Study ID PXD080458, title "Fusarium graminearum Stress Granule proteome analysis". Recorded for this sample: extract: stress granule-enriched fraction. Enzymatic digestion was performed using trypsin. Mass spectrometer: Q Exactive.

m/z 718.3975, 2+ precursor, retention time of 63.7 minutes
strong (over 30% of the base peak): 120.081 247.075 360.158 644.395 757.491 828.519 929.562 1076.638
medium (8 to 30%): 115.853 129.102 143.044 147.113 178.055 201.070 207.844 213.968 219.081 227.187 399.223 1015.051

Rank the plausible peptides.
MDLFTALPSTLVK
Estimated confidence: 99%

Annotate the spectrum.
imm(F)	120.081
y(1)-H2O	129.102
y(1)	147.113
a(2)	219.081
b(2)	247.075
b(3)	360.158
int(LPST)	399.223
y(6)	644.395
y(7)	757.491
y(8)	828.519
y(9)	929.562
y(10)	1076.638